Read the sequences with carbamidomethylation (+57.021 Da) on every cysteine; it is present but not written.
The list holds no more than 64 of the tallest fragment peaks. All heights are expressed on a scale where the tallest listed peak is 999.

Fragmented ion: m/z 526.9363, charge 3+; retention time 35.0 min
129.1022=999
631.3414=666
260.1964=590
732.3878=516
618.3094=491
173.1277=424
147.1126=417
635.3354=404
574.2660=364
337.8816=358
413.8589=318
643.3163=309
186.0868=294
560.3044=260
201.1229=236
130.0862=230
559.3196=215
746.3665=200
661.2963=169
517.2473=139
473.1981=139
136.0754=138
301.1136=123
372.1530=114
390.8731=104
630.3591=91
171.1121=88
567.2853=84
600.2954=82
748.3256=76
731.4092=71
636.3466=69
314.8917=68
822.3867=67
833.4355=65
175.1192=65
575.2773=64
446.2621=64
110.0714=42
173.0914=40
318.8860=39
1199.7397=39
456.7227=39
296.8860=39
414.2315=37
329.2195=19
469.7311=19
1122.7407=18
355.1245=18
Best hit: KSISSDQTTANAN[Deamidated]IK
Probability: 0.98
Mods: deamidation on N13; Formula: C64H111N19O27; Calculated mass: 1577.7897 Da; Mass error: -1.7 ppm; Matched intensity: 51%; Bonds covered: 9 of 14; Measured neutral mass: 1577.787 Da; Residues the ladder does not order: K1-I3, S4-D6, A12-N13
Fragment assignments:
  129.1022 y_1-H2O
  130.0862 y_1-NH3
  147.1126 y_1
  260.1964 y_2
  301.1136 int. NAN[Deamidated]
  329.2195 b_3
  372.1530 int. ANAN[Deamidated]
  446.2621 y_4
  560.3044 y_5
  600.2954 b_6-H2O
  618.3094 b_6
  631.3414 y_6
  732.3878 y_7
  746.3665 b_7
  833.4355 y_8

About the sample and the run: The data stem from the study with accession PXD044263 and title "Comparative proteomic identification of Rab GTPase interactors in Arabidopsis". This sample is of Arabidopsis thaliana origin. Recorded for this sample: strain: Col-0; material: roots; treatment: naphthyl acetic acid; dose: 5 µM; time: 3 days after treatment (17 days growth); medium: 0.3x Murashige and Skoog, 1% sucrose, liquid; extract: anti-GFP co-immunoprecipitation of crosslinked microsomes. Proteolytic enzyme: trypsin. Acquisition instrument: Q Exactive.